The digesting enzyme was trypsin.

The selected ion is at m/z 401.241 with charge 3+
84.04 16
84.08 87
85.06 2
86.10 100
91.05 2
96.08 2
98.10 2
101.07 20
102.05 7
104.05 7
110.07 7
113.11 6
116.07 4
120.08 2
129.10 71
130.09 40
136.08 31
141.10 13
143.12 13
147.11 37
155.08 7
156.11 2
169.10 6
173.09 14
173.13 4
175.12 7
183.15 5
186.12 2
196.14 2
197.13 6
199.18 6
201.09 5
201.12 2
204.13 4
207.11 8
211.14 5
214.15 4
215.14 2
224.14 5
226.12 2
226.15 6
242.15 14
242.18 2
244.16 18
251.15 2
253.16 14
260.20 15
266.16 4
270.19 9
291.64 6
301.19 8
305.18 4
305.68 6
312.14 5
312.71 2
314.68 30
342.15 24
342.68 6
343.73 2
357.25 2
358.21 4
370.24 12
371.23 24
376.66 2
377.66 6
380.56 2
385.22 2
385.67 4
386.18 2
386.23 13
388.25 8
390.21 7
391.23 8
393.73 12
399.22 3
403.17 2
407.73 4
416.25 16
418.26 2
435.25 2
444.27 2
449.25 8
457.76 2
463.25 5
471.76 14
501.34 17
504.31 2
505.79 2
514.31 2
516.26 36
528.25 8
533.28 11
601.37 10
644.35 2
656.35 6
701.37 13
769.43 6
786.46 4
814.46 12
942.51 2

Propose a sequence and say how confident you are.
#1 LRMDK[Carbamidomethyl]LQLK, high, 90%

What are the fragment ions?
147.11 (y1), 260.20 (y2), 388.25 (y3), 501.34 (y4), 343.73 (y5(2+)), 270.19 (b2), 201.12 (b3(2+)), 516.26 (b4), 701.37 (b5), 814.46 (b6), 407.73 (b6(2+)), 942.51 (b7), 471.76 (b7(2+)), 129.10 (y1-H2O), 130.09 (y1-NH3), 242.18 (y2-H2O), 370.24 (y3-H2O), 371.23 (y3-NH3), 457.76 (y7-H2O(2+)), 253.16 (b2-NH3), 342.68 (b5-NH3(2+)), 399.22 (b6-NH3(2+)), 463.25 (b7-NH3(2+)), 786.46 (a6), 403.17 (internal RMD), 84.04 (Imm-Q-NH3), 84.08 (Imm-K-NH3), 86.10 (Imm-L/I), 101.07 (Imm-Q), 104.05 (Imm-M)

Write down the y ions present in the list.
y1, y2, y3, y4 and y5.

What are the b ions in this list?
b2, b3, b4, b5, b6 and b7.

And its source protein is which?
Genome polyprotein (A0A1S6Q9R3, Dengue virus), residues 567 to 575 (other genes whose proteins hold it: 406).